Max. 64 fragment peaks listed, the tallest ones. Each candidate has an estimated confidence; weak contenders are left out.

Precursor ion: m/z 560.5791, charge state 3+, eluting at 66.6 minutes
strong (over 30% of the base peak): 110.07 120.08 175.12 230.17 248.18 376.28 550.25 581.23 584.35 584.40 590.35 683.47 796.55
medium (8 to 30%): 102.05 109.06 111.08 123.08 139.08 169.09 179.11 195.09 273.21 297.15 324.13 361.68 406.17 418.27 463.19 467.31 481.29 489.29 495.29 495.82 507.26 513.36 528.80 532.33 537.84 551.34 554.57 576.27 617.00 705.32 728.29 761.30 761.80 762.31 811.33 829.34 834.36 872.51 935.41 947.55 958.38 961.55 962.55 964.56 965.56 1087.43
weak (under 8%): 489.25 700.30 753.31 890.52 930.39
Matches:
* [TMT6plex]-C[Methylthio]SDFTEEIC[Methylthio]RR: 99%
Formula: C64[13C]4H111N18[15N]O22S4
Calculated mass: 1678.7138 Da
Mass error: +1.0 ppm
Share of listed intensity explained: 38%
Bond coverage: 6 of 10
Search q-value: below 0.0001
Source protein: Isocitrate dehydrogenase [NAD] subunit alpha, mitochondrial (Idh3a, Q9D6R2)
Location: 351-361
Protein's organism: Mus musculus
Precursor neutral mass: 1678.715 Da
Residues the ladder does not order: C1-D3, I8-R10
Assignments:
| m/z | ion |
|---|---|
| 175.12 | y1 |
| 297.15 | y4^2+ |
| 361.68 | y5^2+ |
| 550.25 | y8^2+ |
| 581.23 | b3 |
| 728.29 | b4 |
| 829.34 | b5 |
| 958.38 | b6 |
| 1087.43 | b7 |
| 753.31 | b10^2+ |
| 463.19 | y3-NH3 |
| 576.27 | y4-NH3 |
| 705.32 | y5-NH3 |
| 834.36 | y6-NH3 |
| 935.41 | y7-NH3 |
| 811.33 | b5-H2O |
| 700.30 | a4 |
| 930.39 | a6 |
| 554.57 | parent-H2O^3+ |
| 102.05 | immonium E |
| 120.08 | immonium F |
| 230.17 | intact tag |

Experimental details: organism=Mus musculus. Experimental condition: strain: C57BL/6J; material: quadriceps muscle; extract: TiO2 phosphopeptide enrichment (acetyl-lysine flow-through); sex: male; mixed groups: young, aged, aged + Corylin, pooled reference. Proteins were proteolysed with trypsin. The mass spectrometer used for acquisition was Orbitrap Fusion Lumos.